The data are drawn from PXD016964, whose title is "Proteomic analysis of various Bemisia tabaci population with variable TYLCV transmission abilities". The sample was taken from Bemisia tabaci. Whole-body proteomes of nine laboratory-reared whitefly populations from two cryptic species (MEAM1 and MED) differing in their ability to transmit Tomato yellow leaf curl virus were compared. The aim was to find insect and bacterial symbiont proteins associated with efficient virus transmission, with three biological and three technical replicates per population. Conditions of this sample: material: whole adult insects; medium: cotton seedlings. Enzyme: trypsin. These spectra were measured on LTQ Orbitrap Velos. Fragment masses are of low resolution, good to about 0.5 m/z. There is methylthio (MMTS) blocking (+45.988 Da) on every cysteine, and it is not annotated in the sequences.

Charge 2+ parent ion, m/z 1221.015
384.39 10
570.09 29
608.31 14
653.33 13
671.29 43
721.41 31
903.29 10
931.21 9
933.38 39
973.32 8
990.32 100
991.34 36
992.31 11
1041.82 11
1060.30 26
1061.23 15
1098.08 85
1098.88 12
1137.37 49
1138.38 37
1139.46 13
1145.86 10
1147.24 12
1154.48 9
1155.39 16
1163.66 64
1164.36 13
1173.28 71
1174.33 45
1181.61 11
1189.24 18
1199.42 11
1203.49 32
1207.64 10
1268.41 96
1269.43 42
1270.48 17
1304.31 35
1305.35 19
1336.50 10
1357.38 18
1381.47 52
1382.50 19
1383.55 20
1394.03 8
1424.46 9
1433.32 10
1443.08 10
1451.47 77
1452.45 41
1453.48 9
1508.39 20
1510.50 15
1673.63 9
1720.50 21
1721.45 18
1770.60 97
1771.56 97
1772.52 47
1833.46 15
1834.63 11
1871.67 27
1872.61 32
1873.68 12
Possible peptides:
  DMHGETPYEIMFGPDICGPGTK 0.99
Modifications: only the fixed ones; Calculated mass: 2440.0208 Da; Share of listed intensity explained: 79%; Protein: Calreticulin (BEMITA_LOCUS9608, A0A7S5LJX4); Protein positions: 119-140; Taxon: Bemisia tabaci; Observed mass: 2440.015 Da; Stretches of unproven order: H3-E5, P14-D15, C17-K22
Identified fragments: 570.09 -> b5; 608.31 -> y6; 671.29 -> b6; 721.41 -> y7; 903.29 -> a8; 931.21 -> b8; 933.38 -> y9; 973.32 -> y10-NH3; 990.32 -> y10; 991.34 -> y10 isotope; 1060.30 -> b9; 1061.23 -> b9 isotope; 1098.08 -> y20++; 1137.37 -> y11; 1138.38 -> y11 isotope; 1154.48 -> y21-H2O++; 1155.39 -> b10-H2O; 1163.66 -> y21++; 1173.28 -> b10; 1174.33 -> b10 isotope; 1268.41 -> y12; 1269.43 -> y12 isotope; 1304.31 -> b11; 1305.35 -> b11 isotope; 1381.47 -> y13; 1382.50 -> y13 isotope; 1451.47 -> b12; 1452.45 -> b12 isotope; 1508.39 -> b13; 1510.50 -> y14; 1673.63 -> y15; 1720.50 -> b15; 1721.45 -> b15 isotope; 1770.60 -> y16; 1771.56 -> y16 isotope; 1871.67 -> y17; 1872.61 -> y17 isotope